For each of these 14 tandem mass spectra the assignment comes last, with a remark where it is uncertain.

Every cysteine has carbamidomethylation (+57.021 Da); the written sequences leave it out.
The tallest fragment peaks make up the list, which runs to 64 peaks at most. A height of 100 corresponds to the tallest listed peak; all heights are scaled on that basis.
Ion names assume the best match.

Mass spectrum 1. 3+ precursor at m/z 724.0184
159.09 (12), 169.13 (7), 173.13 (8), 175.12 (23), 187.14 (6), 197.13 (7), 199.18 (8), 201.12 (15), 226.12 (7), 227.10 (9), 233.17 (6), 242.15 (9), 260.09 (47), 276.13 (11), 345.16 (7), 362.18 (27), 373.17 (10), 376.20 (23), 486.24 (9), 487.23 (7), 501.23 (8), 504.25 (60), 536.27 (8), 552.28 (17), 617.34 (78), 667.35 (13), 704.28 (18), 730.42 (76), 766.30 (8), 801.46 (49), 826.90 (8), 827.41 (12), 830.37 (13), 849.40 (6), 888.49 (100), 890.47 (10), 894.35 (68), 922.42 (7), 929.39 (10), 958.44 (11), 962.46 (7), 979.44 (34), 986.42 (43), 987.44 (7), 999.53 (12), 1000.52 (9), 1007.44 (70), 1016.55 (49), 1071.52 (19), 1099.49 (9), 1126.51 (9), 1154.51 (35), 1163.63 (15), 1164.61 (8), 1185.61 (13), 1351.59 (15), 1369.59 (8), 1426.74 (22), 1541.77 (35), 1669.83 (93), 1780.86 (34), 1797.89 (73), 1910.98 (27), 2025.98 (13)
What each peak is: 175.12 is y1+ +R, 376.20 is y3+ +SN, 504.25 is y4+ +Q, 617.34 is y5+ +L, 730.42 is y6+ +L, 801.46 is y7+ +A, 888.49 is y8+ +S, 1016.55 is y9+ +Q, 1541.77 is y13+, 1669.83 is y14+ +Q, 1797.89 is y15+ +Q, 1910.98 is y16+ +L, 2025.98 is y17+ +D, 260.09 is b3+ +SGD, 373.17 is b4+ +L, 501.23 is b5+ +Q, 766.30 is b7+ +QD(na), 894.35 is b8+ +Q, 1007.44 is b9+ +I, 1154.51 is b10+ +F, 1369.59 is b12+ +QS, 486.24 is y4-H2O+, 487.23 is y4-NH3+, 826.90 is y14-NH3++, 1780.86 is y15-NH3+, 1351.59 is b12-H2O+, 979.44 is a9+, 1126.51 is a10+, 242.15 is internal LQ, 276.13 is internal FQ, 827.41 is y14-NH3++ isotope
Match: SGDLQQDQIFQSALLQSNR and a sodium ion in place of a proton (+21.982 Da), position not fixed by the fragments (highly likely)

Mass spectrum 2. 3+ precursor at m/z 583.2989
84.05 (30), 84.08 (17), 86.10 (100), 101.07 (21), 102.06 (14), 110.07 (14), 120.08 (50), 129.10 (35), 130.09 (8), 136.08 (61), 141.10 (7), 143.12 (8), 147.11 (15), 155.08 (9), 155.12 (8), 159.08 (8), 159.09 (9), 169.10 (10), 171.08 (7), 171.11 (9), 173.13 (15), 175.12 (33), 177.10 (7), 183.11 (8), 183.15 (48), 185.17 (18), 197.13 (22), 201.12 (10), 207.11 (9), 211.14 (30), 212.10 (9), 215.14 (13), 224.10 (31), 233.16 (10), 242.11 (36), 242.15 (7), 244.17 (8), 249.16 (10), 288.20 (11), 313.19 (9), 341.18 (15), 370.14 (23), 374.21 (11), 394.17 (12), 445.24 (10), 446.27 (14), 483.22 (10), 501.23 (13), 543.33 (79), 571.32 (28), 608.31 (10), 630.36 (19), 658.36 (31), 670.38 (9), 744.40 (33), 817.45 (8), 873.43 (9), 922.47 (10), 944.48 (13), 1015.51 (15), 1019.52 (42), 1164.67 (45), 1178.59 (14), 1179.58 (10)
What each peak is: 175.12 is y1+ +R, 288.20 is y2+ +I, 446.27 is y4+ +AS, 543.33 is y5+ +P, 630.36 is y6+ +S, 744.40 is y7+ +N, 873.43 is y8+ +E, 944.48 is y9+ +A, 1015.51 is y10+ +A, 1178.59 is y11+ +Y, 159.08 is b2+ +AS, 242.11 is b3-H2O+, 341.18 is b4-H2O+, 374.21 is internal PIY, 445.24 is internal PIYA, 84.05 is E-H2O immonium, 86.10 is L/I immonium, 102.06 is E immonium, 136.08 is Y immonium
Match: ASTVPIYAAENSPASIR with an M+1 precursor (less likely)

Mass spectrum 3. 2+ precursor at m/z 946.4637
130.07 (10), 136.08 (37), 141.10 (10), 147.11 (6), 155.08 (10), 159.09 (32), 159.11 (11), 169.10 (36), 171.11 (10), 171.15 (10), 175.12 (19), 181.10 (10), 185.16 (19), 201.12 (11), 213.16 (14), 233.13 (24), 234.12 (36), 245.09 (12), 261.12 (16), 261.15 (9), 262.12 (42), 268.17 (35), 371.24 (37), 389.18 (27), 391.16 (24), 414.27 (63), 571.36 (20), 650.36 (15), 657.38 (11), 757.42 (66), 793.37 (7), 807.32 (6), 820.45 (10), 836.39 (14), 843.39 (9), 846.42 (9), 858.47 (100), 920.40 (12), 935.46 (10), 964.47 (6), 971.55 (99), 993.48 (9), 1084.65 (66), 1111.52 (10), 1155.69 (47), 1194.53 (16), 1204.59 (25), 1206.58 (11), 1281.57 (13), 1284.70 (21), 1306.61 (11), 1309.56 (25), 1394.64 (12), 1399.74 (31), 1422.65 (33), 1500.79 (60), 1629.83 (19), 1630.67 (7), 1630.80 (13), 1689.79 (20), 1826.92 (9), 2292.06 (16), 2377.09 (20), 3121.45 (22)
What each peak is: 175.12 is y1+ +R, 836.39 is y7+, 935.46 is y8+ +V, 1306.61 is y11+ +EEI, 843.39 is b7+, 171.15 is a2+, 159.09 is W immonium
Match: VVAEWEEIVTVM(ox)NAER with an M+1 precursor (about even)

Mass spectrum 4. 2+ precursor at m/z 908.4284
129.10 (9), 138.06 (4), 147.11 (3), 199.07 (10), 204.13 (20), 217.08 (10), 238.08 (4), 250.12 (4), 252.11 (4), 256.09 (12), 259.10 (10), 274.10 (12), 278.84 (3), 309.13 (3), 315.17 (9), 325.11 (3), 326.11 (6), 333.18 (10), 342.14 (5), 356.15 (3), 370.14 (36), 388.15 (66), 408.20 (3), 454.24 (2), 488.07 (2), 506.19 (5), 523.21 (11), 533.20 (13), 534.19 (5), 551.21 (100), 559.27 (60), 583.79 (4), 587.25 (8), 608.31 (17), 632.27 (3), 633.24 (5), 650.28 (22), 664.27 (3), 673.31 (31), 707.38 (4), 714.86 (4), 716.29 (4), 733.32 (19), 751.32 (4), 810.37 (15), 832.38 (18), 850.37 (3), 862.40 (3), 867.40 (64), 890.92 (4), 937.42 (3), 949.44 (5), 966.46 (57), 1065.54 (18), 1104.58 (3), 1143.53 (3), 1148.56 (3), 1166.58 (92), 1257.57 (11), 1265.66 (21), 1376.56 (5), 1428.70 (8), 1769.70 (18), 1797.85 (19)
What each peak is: 147.11 is y1+ +K, 204.13 is y2+ +G, 333.18 is y3+ +E, 559.27 is y5+ +PE, 673.31 is y6+ +N, 810.37 is y7+ +H, 867.40 is y8+ +G, 966.46 is y9+ +V, 1065.54 is y10+ +V, 1166.58 is y11+ +T, 583.79 is y11++, 1265.66 is y12+ +V, 1428.70 is y13+ +Y, 714.86 is y13++, 217.08 is b2+ +(fo)-TS, 274.10 is b3+ +G, 388.15 is b4+ +N, 551.21 is b5+ +Y, 650.28 is b6+ +V, 751.32 is b7+ +T, 1143.53 is b11+, 1257.57 is b12+ +N, 129.10 is y1-H2O+, 315.17 is y3-H2O+, 850.37 is y8-NH3+, 949.44 is y9-NH3+, 1148.56 is y11-H2O+, 199.07 is b2-H2O+, 256.09 is b3-H2O+, 370.14 is b4-H2O+, 533.20 is b5-H2O+, 534.19 is b5-NH3+, 632.27 is b6-H2O+, 733.32 is b7-H2O+, 832.38 is b8-H2O+, 523.21 is a5+, 252.11 is internal HN, 259.10 is internal SGN, 309.13 is internal GHN, 356.15 is internal PEE, 408.20 is internal VGHN
Match: (fo)-TSGNYVTVVGHNPEEGK (about even) or TS(fo)GNYVTVVGHNPEEGK (less likely) or T(fo)SGNYVTVVGHNPEEGK (less likely)
The peaks do not settle the modification site.

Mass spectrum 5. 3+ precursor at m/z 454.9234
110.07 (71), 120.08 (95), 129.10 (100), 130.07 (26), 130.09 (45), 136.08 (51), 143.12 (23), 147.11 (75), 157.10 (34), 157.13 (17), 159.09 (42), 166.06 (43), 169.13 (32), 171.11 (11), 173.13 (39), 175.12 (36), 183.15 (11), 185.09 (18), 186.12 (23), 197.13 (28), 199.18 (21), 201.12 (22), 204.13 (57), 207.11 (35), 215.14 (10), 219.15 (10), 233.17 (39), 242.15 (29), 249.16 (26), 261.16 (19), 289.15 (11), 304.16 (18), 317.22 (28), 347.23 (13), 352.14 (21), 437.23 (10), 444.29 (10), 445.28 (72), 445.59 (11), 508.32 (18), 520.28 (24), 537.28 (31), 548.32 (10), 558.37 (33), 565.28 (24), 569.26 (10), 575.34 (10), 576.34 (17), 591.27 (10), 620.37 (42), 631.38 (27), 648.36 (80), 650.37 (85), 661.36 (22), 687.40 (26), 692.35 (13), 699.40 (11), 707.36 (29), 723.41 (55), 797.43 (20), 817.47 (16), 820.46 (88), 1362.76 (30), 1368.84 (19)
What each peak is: 147.11 is y1+ +K, 204.13 is y2+ +G, 317.22 is y3+ +L, 445.28 is y5+ +GA, 558.37 is y6+ +L, 687.40 is y7+ +E, 166.06 is b1+ +(fo)-H, 352.14 is b2+ +W, 289.15 is b4++ +KP, 129.10 is y1-H2O+, 130.09 is y1-NH3+, 186.12 is y2-H2O+, 1362.76 is prec+, 242.15 is internal LGA, 110.07 is H immonium, 159.09 is W immonium
Match: (fo)-HWKPVELGALGK (highly likely)
Modifications: formylation on the N-terminus

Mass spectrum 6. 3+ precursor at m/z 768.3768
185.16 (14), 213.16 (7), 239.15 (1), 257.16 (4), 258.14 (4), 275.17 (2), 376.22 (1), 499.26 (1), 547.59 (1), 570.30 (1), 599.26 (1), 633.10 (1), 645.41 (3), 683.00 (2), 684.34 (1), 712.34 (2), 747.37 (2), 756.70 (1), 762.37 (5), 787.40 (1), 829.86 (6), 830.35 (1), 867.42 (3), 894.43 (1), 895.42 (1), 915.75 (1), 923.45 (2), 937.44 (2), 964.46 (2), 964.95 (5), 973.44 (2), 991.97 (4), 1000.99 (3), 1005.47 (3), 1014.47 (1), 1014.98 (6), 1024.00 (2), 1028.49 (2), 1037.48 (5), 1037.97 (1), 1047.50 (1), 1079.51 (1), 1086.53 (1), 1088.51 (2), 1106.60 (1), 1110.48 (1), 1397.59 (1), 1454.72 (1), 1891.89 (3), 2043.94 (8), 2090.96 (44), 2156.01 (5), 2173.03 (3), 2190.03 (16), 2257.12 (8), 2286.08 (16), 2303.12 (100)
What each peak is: none made
Match: unidentified

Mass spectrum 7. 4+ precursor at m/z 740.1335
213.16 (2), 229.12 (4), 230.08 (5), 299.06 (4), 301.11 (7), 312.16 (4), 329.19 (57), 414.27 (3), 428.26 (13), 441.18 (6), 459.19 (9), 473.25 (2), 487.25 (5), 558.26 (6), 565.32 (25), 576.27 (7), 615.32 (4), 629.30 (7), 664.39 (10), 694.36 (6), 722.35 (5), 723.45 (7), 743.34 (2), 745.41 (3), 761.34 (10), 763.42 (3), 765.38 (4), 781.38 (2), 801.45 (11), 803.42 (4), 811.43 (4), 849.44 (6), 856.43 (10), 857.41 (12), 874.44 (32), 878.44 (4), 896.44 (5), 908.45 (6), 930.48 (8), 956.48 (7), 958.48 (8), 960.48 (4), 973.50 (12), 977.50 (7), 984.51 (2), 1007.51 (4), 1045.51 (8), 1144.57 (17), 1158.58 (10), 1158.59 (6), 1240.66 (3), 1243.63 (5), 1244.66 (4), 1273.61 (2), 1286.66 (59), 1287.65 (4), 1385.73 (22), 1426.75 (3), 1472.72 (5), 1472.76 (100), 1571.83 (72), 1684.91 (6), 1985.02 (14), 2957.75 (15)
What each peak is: 329.19 is y3+ +PGR, 428.26 is y4+ +V, 565.32 is y5+ +H, 664.39 is y6+ +V, 801.45 is y7+ +H, 930.48 is y8+ +E, 1158.59 is y10+ +S(fo)L, 615.32 is y11++ +A, 1286.66 is y12+ +G, 1385.73 is y13+ +V, 1472.76 is y14+ +S, 1571.83 is y15+ +V, 1684.91 is y16+ +L, 1985.02 is y19+ +ADN, 229.12 is b2+ +EV, 576.27 is b5+ +TM(ox)V, 761.34 is b7+ +AN, 874.44 is b8+ +L, 973.50 is b9+ +V, 1273.61 is b12+ +ADN, 984.51 is y19-NH3++, 312.16 is b3-H2O+, 459.19 is b4-H2O+, 558.26 is b5-H2O+, 629.30 is b6-H2O+, 743.34 is b7-H2O+, 856.43 is b8-H2O+, 857.41 is b8-NH3+, 956.48 is b9-NH3+, 213.16 is internal LV, 230.08 is internal DN, 301.11 is internal ADN
Match: EVTM(ox)VANLVADNLVSVGAS(fo)LEHVHVPGR (highly likely)
Modifications: oxidation on M4 and formylation on S19

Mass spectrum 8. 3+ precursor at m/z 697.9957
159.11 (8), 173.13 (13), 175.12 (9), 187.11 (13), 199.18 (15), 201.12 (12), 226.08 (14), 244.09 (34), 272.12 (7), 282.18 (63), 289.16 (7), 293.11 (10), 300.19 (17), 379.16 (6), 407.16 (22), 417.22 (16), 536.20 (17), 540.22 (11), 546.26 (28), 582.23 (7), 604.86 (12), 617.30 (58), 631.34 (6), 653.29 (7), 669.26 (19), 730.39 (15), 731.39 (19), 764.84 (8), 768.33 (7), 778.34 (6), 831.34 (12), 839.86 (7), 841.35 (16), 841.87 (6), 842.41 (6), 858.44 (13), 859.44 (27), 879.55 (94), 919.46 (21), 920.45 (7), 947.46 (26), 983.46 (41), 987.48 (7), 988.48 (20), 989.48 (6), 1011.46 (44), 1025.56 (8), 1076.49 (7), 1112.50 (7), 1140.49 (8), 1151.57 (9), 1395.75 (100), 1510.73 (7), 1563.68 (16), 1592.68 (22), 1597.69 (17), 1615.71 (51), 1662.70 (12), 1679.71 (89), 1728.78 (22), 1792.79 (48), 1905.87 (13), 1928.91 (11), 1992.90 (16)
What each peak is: 175.12 is y1+ +R, 983.46 is y9+, 1112.50 is y10+ +E, 768.33 is y15++, 1592.68 is y16+ +G, 1679.71 is y17+ +S, 1792.79 is y18+ +I, 1905.87 is y19+ +L, 1992.90 is y20+ +S, 187.11 is b2+ +VS, 300.19 is b3+ +L, 919.46 is y9-CH4SO+, 1615.71 is y17-CH4SO+, 831.34 is y17-H2O++, 1728.78 is y18-CH4SO+, 1928.91 is y20-CH4SO+, 282.18 is b3-H2O+, 546.26 is b12-H2O++, 159.11 is a2+
Match: VSLISGGGS(fo)GHEPSFSSM(ox)VGR (less likely) or VSLISGGGSGHEPSFS(fo)SM(ox)VGR (less likely) or VSLISGGGSGHEPS(fo)FSSM(ox)VGR (less likely) or VSLISGGGSGHEPSFSS(fo)M(ox)VGR (less likely)
The peaks do not settle the modification site.

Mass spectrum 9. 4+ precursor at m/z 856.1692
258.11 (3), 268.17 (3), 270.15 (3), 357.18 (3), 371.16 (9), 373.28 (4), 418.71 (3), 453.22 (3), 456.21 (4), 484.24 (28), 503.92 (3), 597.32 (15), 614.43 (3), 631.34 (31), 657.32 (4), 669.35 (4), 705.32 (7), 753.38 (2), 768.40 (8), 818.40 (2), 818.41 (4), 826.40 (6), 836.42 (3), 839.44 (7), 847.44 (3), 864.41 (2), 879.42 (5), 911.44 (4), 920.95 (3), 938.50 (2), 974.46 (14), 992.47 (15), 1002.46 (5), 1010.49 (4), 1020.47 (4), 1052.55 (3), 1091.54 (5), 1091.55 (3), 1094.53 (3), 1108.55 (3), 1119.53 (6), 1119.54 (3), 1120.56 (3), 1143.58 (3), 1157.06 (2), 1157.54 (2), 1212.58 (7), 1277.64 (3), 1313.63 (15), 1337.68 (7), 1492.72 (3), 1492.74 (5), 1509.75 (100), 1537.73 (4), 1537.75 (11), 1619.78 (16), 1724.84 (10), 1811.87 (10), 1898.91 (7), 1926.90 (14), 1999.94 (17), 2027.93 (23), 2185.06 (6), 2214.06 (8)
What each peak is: 631.34 is y6+, 768.40 is y7+ +H, 839.44 is y8+ +A, 938.50 is y9+ +V, 1052.55 is y10+ +N, 1212.58 is y11+ +C, 1313.63 is y12+ +T, 657.32 is y12++, 1509.75 is y14+ +PV, 503.92 is y14+++, 1724.84 is y16+ +SQ, 1811.87 is y17+ +S, 1926.90 is y18+ +S(fo), 2027.93 is y19+ +T, 2214.06 is y21+ +SV, 1157.06 is y22++ +V, 836.42 is b8+, 1010.49 is b10+ +SS, 1492.72 is y14-NH3+, 1619.78 is y15-H2O+, 456.21 is b5-NH3+, 705.32 is b7-H2O+, 818.40 is b8-H2O+, 992.47 is b10-H2O+, 1091.54 is b11-H2O+, 1277.64 is b13-H2O+, 270.15 is internal PAT
Match: QSSGLYSLSSVVSVTS(fo)SSQPVTCNVAHPATNTK (about even) or QSSGLYSLSSVVSVT(fo)SSSQPVTCNVAHPATNTK (less likely) or QSSGLYSLSSVVS(fo)VTSSSQPVTCNVAHPATNTK (less likely) or QSSGLYSLSSVVSVTSS(fo)SQPVTCNVAHPATNTK (less likely)
The peaks do not settle the modification site.

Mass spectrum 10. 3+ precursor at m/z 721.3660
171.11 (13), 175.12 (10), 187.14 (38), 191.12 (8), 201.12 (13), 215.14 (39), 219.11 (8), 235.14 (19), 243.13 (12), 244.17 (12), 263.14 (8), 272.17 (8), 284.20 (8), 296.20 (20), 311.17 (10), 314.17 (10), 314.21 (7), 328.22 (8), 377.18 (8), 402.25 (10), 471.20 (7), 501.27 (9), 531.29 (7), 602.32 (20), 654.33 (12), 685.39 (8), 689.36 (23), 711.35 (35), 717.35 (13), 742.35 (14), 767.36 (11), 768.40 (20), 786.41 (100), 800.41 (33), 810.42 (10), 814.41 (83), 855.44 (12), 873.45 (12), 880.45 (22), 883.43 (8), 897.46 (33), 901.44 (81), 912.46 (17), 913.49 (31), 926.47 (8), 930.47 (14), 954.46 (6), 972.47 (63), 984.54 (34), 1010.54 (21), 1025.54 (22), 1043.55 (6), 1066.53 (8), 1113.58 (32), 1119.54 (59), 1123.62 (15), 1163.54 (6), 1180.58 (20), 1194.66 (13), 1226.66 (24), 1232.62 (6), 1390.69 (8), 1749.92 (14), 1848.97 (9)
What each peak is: 175.12 is y1+ +R, 402.25 is y3+ +QV, 531.29 is y4+ +E, 602.32 is y5+ +A, 689.36 is y6+ +S, 786.41 is y7+ +P, 901.44 is y8+ +S(fo), 972.47 is y9+ +A, 1119.54 is y10+ +F, 1232.62 is y11+ +I, 1390.69 is y13+ +GT, 171.11 is b2+ +GL, 284.20 is b3+ +L, 930.47 is b10+, 1043.55 is b11+ +I, 768.40 is y7-H2O+, 883.43 is y8-H2O+, 954.46 is y9-H2O+, 912.46 is b10-H2O+, 1025.54 is b11-H2O+, 296.20 is internal LLS-H2O, 314.21 is internal LLS
Match: GLLSACVAGTIFAS(fo)PSAEQVR (more likely than not) or GLLSACVAGTIFASPS(fo)AEQVR (less likely)
The peaks do not settle the modification site.

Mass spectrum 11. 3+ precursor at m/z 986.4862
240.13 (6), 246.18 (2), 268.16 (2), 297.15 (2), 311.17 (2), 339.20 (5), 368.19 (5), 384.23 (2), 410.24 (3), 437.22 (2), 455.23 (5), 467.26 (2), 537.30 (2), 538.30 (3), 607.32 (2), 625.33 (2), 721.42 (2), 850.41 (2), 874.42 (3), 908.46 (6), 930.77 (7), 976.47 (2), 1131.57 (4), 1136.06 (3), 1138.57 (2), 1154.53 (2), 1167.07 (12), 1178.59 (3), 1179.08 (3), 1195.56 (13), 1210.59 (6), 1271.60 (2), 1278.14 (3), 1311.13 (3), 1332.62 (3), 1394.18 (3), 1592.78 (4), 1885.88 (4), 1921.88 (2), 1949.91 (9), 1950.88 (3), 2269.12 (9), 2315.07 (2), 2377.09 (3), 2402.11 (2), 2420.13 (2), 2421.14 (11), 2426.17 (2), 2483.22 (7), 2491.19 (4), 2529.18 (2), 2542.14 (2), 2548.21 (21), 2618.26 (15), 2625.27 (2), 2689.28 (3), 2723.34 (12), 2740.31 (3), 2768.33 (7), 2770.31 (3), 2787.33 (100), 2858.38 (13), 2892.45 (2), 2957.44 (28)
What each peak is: 246.18 is y2+ +VK, 537.30 is y5+ +GSF, 721.42 is y7+ +AI, 1195.56 is y11+, 1332.62 is y12+ +H, 1949.91 is y17+, 1167.07 is y21++, 2420.13 is y22+ +S, 1210.59 is y22++, 2491.19 is y23+ +A, 2548.21 is y24+ +G, 2787.33 is y27+ +PAA, 1394.18 is y27++, 2858.38 is y28+ +A, 268.16 is b3+ +VAP, 339.20 is b4+ +A, 410.24 is b5+ +A, 467.26 is b6+ +G, 538.30 is b7+ +A, 625.33 is b8+ +S, 1154.53 is b23++, 2421.14 is b24+ +I, 1131.57 is y11-CH4SO+, 2269.12 is y21-CH4SO+, 2402.11 is y22-H2O+, 2723.34 is y27-CH4SO+, 2770.31 is y27-NH3+, 607.32 is b8-H2O+, 2957.44 is prec+, 240.13 is internal APA, 297.15 is internal PAAG, 311.17 is internal APAA, 368.19 is internal PAAGA, 455.23 is internal PAAGAS
Match: VAPAAGASPSAKPQYTQHPM(ox)S(fo)DAIGSFVK (highly likely)
Modifications: oxidation on M20 and formylation on S21

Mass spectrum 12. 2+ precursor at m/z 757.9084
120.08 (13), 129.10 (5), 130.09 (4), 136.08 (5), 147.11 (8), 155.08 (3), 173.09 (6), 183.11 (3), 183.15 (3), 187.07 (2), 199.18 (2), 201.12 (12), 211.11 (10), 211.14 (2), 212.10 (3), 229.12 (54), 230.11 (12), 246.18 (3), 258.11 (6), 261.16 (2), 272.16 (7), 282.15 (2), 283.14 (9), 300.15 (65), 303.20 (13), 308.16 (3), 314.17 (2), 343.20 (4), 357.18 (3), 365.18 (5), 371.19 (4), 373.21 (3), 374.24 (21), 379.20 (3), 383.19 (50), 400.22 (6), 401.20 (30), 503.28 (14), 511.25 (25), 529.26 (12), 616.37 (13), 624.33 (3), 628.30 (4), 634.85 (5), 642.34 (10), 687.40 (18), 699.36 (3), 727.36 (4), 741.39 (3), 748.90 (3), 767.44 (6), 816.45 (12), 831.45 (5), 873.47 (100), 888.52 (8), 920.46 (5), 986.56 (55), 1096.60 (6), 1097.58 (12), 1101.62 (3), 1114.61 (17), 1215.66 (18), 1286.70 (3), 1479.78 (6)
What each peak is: 147.11 is y1+ +K, 246.18 is y2+ +V, 303.20 is y3+ +G, 374.24 is y4+ +A, 503.28 is y5+ +E, 616.37 is y6+ +L, 687.40 is y7+ +A, 816.45 is y8+ +E, 873.47 is y9+ +G, 986.56 is y10+ +L, 1114.61 is y11+ +Q, 1215.66 is y12+ +T, 1286.70 is y13+ +A, 229.12 is b2+ +(fo)-TV, 300.15 is b3+ +A, 401.20 is b4+ +T, 529.26 is b5+ +Q, 642.34 is b6+ +L, 699.36 is b7+ +G, 129.10 is y1-H2O+, 130.09 is y1-NH3+, 1096.60 is y11-H2O+, 1097.58 is y11-NH3+, 634.85 is y13-H2O++, 211.11 is b2-H2O+, 282.15 is b3-H2O+, 383.19 is b4-H2O+, 511.25 is b5-H2O+, 624.33 is b6-H2O+, 201.12 is a2+, 272.16 is a3+, 373.21 is a4+, 748.90 is prec-H2O++, 155.08 is internal AT-H2O, 173.09 is internal AT, 187.07 is internal GE, 212.10 is internal TQ-H2O, 230.11 is internal TQ, 258.11 is internal GEA, 314.17 is internal EAL, 343.20 is internal TQL, 357.18 is internal EAGV, 371.19 is internal LGEA, 400.22 is internal VATQ
Match: (fo)-TVATQLGEALEAGVK (highly likely)
Modifications: formylation on the N-terminus

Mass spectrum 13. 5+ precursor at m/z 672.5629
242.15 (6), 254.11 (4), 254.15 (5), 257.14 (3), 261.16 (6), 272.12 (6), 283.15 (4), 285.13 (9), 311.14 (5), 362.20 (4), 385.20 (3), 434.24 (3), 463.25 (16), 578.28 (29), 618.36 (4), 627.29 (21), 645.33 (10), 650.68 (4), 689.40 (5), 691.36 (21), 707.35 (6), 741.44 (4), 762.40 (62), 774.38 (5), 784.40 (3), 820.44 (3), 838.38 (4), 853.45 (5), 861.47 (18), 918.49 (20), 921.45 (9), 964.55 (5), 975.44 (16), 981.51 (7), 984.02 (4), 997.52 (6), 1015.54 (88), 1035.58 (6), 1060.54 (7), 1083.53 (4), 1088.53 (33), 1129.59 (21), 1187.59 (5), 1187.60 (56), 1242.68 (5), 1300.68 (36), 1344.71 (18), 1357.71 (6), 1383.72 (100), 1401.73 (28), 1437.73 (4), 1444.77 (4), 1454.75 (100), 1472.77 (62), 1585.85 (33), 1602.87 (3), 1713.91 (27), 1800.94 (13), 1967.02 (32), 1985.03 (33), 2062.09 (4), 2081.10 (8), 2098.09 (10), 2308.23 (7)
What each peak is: 261.16 is y2+ +NK, 362.20 is y3+ +T, 463.25 is y4+ +T, 578.28 is y5+ +D, 691.36 is y6+ +L, 762.40 is y7+ +A, 861.47 is y8+ +V, 918.49 is y9+ +G, 1015.54 is y10+ +P, 1129.59 is y11+ +N, 1242.68 is y12+ +L, 285.13 is b2+ +HF, 627.29 is b5+ +IND, 975.44 is b8+ +PNH, 1088.53 is b9+ +L, 1187.60 is b10+ +V, 1300.68 is b11+ +L, 434.24 is b11+++, 1401.73 is b12+ +T, 1472.77 is b13+ +A, 1585.85 is b14+ +L, 1713.91 is b15+ +Q, 1800.94 is b16+ +S, 997.52 is y10-H2O+, 1383.72 is b12-H2O+, 1454.75 is b13-H2O+, 1985.03 is b18-H2O+, 2098.09 is b19-H2O+, 257.14 is a2+, 1060.54 is a9+, 1444.77 is a13+, 242.15 is internal LQ, 254.15 is internal PGV
Match: HFINDPNHLVLTALQSTTLLNPGVALDTTNK with an M+1 precursor (almost certain)
Modifications: none

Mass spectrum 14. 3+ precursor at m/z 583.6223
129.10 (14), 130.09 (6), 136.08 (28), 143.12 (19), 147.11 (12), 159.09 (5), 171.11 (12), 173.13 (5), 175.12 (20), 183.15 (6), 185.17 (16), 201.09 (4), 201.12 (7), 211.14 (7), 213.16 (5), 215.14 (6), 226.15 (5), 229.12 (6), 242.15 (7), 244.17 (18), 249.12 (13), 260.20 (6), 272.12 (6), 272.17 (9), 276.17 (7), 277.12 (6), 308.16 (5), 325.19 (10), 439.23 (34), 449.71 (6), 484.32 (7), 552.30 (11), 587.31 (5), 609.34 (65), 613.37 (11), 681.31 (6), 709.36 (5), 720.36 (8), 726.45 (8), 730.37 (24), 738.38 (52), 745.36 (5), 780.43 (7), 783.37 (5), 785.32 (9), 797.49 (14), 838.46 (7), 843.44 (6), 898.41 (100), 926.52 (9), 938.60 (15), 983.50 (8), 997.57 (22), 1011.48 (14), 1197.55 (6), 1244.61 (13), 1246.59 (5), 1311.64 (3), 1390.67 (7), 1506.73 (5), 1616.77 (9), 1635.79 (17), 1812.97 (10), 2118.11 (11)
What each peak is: 175.12 is y1+ +R, 276.17 is y2+ +T, 439.23 is y3+ +Y, 609.34 is y5+ +GI, 738.38 is y6+ +E, 783.37 is b6+, 898.41 is b7+ +D, 449.71 is b7++, 1011.48 is b8+ +I, 1197.55 is b10+ +EG, 720.36 is y6-H2O+, 983.50 is a8+, 143.12 is internal GI-CO, 171.11 is internal GI, 201.12 is internal DI-CO, 229.12 is internal DI, 136.08 is Y immonium, 159.09 is W immonium
Match: (fo)-IWRPSDDIEGIYTR (about even) or IWRPS(fo)DDIEGIYTR (less likely)
The peaks do not settle the modification site.

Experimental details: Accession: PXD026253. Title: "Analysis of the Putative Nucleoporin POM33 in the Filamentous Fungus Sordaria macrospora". The sample material stems from Sordaria macrospora. The enzyme used for digestion was trypsin. For these measurements the instrument was Q Exactive HF. Charge deconvolution was applied to those fragments whose charge was readable.